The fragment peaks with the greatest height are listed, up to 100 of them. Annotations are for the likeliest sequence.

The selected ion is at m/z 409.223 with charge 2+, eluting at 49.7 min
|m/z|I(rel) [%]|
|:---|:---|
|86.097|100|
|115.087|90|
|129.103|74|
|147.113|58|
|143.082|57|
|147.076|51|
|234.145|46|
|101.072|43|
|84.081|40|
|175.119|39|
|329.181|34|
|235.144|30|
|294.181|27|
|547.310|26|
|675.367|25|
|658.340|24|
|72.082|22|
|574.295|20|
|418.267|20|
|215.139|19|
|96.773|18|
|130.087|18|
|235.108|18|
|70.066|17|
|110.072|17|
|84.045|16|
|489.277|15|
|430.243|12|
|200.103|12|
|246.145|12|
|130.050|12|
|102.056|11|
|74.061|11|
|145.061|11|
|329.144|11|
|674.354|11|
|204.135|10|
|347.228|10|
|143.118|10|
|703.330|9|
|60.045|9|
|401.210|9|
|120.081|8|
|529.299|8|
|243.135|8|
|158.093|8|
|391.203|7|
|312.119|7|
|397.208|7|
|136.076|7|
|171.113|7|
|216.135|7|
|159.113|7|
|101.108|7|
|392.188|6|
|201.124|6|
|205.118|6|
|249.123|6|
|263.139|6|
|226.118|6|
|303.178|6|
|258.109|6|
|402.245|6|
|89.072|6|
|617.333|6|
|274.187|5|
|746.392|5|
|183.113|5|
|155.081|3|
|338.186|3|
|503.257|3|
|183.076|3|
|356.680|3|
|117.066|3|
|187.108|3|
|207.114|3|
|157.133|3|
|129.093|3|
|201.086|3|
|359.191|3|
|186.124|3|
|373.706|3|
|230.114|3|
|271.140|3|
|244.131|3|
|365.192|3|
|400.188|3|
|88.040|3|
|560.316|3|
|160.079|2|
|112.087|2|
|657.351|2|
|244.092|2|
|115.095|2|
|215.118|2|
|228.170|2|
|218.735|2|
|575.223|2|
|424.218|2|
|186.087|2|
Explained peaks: 60.045: immonium S, 84.045: immonium E-H2O, 84.081: immonium K-NH3, 86.097: immonium L/I, 101.072: immonium Q, 101.108: immonium K, 102.056: immonium E, 115.087: a2, 129.103: y1-H2O, 130.087: y1-NH3, 143.082: b2, 147.113: y1, 183.076: int. EA-H2O, 200.103: int. AQ, 201.086: int. EA, 201.124: y4-NH3++, 216.135: y2-H2O, 230.114: int. QE-CO, 234.145: y2, 258.109: int. QE, 271.140: b3, 329.144: int. AQE, 329.181: y6-H2O++, 338.186: y6++, 347.228: y3, 365.192: y7-NH3++, 373.706: y7++, 418.267: y4, 529.299: y5-H2O, 547.310: y5, 657.351: y6-H2O, 658.340: y6-NH3, 675.367: y6
Rank 1: AAQEAISK
Match confidence: highly likely
Elemental formula: C34H60N10O13; Monoisotopic mass: 816.4341 Da; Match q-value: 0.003; Precursor neutral mass: 816.431 Da; Residues whose order the peaks leave open: none

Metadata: Digestion enzyme: trypsin. Acquisition: HCD on Q Exactive.